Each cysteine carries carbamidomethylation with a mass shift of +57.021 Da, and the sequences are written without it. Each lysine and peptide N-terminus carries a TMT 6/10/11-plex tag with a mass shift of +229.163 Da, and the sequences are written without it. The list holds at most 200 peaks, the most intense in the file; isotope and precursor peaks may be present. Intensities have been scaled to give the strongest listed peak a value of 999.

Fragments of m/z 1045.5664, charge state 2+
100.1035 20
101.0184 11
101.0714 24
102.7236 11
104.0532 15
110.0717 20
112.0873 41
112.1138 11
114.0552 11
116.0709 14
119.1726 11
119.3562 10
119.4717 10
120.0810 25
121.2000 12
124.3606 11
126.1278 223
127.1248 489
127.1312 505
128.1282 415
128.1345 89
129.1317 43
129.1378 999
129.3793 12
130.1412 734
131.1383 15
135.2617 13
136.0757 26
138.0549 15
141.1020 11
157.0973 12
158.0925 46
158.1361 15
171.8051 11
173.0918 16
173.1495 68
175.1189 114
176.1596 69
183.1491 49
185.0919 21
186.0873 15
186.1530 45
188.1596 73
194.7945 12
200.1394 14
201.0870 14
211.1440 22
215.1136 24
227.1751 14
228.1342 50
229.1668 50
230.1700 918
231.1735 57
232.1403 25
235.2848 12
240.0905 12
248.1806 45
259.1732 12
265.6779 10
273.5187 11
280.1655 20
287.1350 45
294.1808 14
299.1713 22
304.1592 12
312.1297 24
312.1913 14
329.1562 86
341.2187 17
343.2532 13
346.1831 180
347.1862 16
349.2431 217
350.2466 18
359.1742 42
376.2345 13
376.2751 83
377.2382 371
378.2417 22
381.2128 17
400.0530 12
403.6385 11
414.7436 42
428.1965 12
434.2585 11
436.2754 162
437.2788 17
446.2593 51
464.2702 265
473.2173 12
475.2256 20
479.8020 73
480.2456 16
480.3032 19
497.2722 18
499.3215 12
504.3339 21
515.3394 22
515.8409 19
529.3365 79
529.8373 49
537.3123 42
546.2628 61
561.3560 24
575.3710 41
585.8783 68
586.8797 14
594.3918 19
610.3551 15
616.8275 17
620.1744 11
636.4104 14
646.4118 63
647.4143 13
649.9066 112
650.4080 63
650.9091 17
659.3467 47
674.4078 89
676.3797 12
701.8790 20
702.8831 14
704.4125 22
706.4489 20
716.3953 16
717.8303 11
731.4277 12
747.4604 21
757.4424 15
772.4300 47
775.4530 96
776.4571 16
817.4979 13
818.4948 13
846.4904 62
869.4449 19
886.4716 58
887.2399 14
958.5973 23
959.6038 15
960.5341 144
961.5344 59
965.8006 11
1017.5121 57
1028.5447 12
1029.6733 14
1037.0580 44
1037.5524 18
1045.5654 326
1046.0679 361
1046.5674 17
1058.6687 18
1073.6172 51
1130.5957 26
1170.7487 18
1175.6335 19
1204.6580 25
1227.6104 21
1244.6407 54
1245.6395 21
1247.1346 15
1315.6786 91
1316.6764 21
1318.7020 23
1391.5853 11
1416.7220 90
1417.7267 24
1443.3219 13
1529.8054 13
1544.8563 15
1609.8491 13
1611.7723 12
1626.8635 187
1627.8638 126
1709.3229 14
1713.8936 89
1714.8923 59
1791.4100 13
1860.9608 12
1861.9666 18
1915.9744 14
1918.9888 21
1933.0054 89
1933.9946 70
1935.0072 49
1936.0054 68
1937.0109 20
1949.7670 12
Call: FSPLTANLMNLLAENGR
Reliability: 99%
Runners-up: none
Modified residues: only the fixed ones
Chemical formula: C89[13C]4H153N24[15N]O27S
Explained intensity: 79%
Cleavages seen: 16 of 16
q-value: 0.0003
Source protein: ATP synthase peripheral stalk subunit OSCP, mitochondrial (Atp5po, Q9DB20)
Protein's organism: Mus musculus
Neutral mass: 2089.118 Da
Residues the ladder does not order: none
Explained peaks:
  104.0532 imm(M)
  112.0873 imm(R-NH3)
  120.0810 imm(F)
  126.1278 reporter ion
  127.1248 reporter ion
  127.1312 reporter ion
  128.1282 reporter ion
  128.1345 reporter ion
  129.1317 reporter ion
  129.1378 reporter ion
  130.1412 reporter ion
  131.1383 reporter ion
  157.0973 internal SP-CO
  158.0925 y1-NH3
  173.0918 internal TA
  175.1189 y1
  183.1491 internal PL-CO
  185.0919 internal SP
  186.0873 internal AN
  200.1394 internal NL-CO
  201.0870 internal AE
  211.1440 internal PL
  215.1136 y2-NH3
  227.1751 internal LL
  228.1342 internal NL
  230.1700 tag ion
  231.1735 tag ion iso1
  232.1403 y2
  287.1350 internal TAN
  294.1808 internal PLT-H2O
  299.1713 internal ANL
  312.1913 internal PLT
  329.1562 y3-NH3
  341.2187 internal NLL
  346.1831 y3
  347.1862 y3 iso1
  349.2431 a1
  350.2466 a1 iso1
  359.1742 internal NLM
  377.2382 b1
  378.2417 b1 iso1
  436.2754 a2
  437.2788 a2 iso1
  446.2593 b2-H2O
  464.2702 b2
  473.2173 internal NLMN
  475.2256 y4
  497.2722 internal PLTAN
  546.2628 y5
  610.3551 internal PLTANL
  646.4118 a4
  647.4143 a4 iso1
  659.3467 y6
  674.4078 b4
  747.4604 a5
  757.4424 b5-H2O
  772.4300 y7
  775.4530 b5
  776.4571 b5 iso1
  818.4948 a6
  846.4904 b6
  869.4449 y8-NH3
  886.4716 y8
  960.5341 b7
  961.5344 b7 iso1
  1017.5121 y9
  1037.0580 parent-NH3^2
  1037.5524 parent-NH3^2 iso1
  1045.5654 parent^2
  1046.0679 parent^2 iso1
  1046.5674 parent^2 iso2
  1073.6172 b8
  1130.5957 y10
  1204.6580 b9
  1227.6104 y11-NH3
  1244.6407 y11
  1245.6395 y11 iso1
  1315.6786 y12
  1316.6764 y12 iso1
  1318.7020 b10
  1416.7220 y13
  1417.7267 y13 iso1
  1529.8054 y14
  1544.8563 b12
  1609.8491 y15-NH3
  1626.8635 y15
  1627.8638 y15 iso1
  1713.8936 y16
  1714.8923 y16 iso1

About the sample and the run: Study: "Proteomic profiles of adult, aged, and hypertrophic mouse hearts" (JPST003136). Sample source (organism): Mus musculus. Sample conditions: strain: C57BL/6J; material: heart left ventricle. The peptides come from proteins digested with trypsin. Note that the data were acquired on Q Exactive with HCD fragmentation.